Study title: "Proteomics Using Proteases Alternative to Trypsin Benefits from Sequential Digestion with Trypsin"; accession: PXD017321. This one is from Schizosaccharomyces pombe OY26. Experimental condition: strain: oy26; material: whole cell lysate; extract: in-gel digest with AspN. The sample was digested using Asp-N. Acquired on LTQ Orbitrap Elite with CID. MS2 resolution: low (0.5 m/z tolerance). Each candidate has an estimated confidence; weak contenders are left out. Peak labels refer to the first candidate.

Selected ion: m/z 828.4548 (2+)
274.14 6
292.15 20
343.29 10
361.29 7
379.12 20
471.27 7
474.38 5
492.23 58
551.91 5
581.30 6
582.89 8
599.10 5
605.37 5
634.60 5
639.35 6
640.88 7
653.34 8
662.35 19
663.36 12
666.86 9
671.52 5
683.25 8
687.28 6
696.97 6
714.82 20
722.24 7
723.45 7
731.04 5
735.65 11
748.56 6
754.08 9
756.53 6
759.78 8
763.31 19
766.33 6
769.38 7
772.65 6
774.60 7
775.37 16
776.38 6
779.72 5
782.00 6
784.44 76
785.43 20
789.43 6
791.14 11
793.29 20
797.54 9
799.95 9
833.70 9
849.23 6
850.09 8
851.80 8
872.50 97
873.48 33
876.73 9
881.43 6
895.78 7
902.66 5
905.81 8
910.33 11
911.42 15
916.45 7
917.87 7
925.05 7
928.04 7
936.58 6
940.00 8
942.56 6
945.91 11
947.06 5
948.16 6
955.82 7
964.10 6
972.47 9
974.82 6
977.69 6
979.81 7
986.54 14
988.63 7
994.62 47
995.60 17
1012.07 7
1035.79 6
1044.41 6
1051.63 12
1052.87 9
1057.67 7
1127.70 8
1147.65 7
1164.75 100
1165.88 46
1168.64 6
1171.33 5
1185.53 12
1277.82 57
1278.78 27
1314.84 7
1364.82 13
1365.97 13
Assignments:
y2-18: 274.14
y2: 292.15
y3: 379.12
b4: 471.27
y4: 492.23
b5-18: 581.30
b11^2: 582.89
y5: 605.37
b6-17: 653.34
y6: 662.35
b7-18: 766.33
y7: 775.37
y7+i: 776.38
b7: 784.44
b7+i: 785.43
y8: 872.50
y8+i: 873.48
b8: 881.43
y9: 986.54
b9: 994.62
b9+i: 995.60
b10: 1051.63
y10: 1057.67
b11-17: 1147.65
b11: 1164.75
b11+i: 1165.88
y11-17: 1168.64
y11: 1185.53
b12: 1277.82
b12+i: 1278.78
y12: 1314.84
b13: 1364.82
b13+i: 1365.97
Proposed sequence: DLIEKANPIGILSC(+57.02)L
Est. probability: 99%
Could also be: -
PTMs: carbamidomethylation on C14 | Chemical formula: C73H126N18O23S | Monoisotopic mass: 1654.8964 Da | Error: -0.8 ppm | Explained intensity: 60% | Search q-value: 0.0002 | Precursor neutral mass: 1654.895 Da | Order not shown by the fragments: D1-I3, C14-L15